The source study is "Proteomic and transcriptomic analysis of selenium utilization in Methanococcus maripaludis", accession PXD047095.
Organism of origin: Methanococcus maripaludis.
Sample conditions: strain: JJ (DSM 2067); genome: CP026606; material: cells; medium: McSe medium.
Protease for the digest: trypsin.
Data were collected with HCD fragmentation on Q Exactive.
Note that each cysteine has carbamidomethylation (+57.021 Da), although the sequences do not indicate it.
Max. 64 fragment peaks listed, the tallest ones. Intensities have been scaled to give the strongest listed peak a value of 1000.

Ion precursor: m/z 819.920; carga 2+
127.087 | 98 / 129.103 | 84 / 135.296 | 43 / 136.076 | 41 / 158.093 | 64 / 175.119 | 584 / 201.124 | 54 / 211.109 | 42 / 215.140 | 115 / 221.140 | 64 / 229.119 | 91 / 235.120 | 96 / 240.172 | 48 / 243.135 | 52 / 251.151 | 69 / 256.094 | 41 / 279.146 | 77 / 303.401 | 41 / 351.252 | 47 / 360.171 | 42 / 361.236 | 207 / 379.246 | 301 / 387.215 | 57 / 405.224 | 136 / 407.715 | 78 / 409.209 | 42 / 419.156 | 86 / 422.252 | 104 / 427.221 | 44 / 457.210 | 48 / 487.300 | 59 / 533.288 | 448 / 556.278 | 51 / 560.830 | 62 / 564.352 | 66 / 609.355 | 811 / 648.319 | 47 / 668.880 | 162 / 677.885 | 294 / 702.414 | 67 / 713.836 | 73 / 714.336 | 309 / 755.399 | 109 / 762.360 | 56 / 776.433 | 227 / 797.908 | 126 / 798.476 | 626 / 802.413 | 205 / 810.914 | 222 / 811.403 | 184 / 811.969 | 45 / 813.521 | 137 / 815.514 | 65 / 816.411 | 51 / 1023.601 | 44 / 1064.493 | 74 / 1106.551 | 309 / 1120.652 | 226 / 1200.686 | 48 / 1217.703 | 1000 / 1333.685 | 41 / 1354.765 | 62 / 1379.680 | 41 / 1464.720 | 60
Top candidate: EITTIYRNDGVAMR
Reliability: near certain, 99%
Modifications: none
Theoretical neutral mass: 1637.8195 Da
Intensity explained: 27%
Cleavages seen: 7 of 13
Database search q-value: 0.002
Order not fixed by the main ion series: T3-R7, G10-A12
Peak assignments: 136.076: immonium Y, 158.093: y(1)-NH3, 175.119: y(1), 215.140: a(2), 243.135: b(2), 360.171: y(3)-NH3, 427.221: b(4)-H2O, 533.288: y(5), 648.319: y(6), 755.399: y(13)(2+), 762.360: y(7), 810.914: precursor-H2O(2+), 811.403: precursor-NH3(2+), 1064.493: y(9)-NH3, 1106.551: b(9), 1333.685: b(12), 1379.680: y(12)-NH3, 1464.720: b(13)